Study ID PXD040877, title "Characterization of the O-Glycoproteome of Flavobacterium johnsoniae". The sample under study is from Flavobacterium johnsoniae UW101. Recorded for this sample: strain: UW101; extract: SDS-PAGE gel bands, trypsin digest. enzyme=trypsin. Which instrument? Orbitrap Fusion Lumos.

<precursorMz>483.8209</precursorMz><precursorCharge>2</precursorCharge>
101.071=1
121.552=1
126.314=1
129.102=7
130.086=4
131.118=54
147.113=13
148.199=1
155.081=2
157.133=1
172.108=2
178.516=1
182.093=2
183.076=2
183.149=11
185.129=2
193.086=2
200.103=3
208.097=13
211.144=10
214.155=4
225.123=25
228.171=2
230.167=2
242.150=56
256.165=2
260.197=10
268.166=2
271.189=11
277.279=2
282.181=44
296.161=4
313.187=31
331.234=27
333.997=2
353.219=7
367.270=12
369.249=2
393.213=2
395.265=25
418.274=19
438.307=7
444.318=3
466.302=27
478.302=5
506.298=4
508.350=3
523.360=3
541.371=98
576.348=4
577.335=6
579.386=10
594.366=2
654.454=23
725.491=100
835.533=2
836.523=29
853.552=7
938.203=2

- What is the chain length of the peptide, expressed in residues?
  It contains 9 residues.

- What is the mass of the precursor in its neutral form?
  The calculation (m/z − 1.00728) × 2 returns 965.627 Da.

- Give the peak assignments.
  147.113 y1+ +K; 260.197 y2+ +L; 331.234 y3+ +A; 444.318 y4+ +I; 541.371 y5+ +P; 271.189 y5++; 654.454 y6+ +L; 725.491 y7+ +A; 853.552 y8+ +Q; 242.150 b2+ +LQ; 313.187 b3+ +A; 129.102 y1-H2O+; 130.086 y1-NH3+; 836.523 y8-NH3+; 225.123 b2-NH3+; 296.161 b3-NH3+; 506.298 b5-NH3+; 214.155 a2+; 157.133 internal AL-CO; 172.108 internal QA-CO; 183.149 internal LP-CO; 185.129 internal AL; 200.103 internal QA; 211.144 internal LP; 282.181 internal ALP; 395.265 internal ALPI; 101.071 Imm-Q

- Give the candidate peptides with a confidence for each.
  1) LQALPIALK, 0.99

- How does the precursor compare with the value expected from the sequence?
  Since the calculated m/z is 483.8210, the error works out to -0.1 ppm.

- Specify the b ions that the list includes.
  b2 and b3.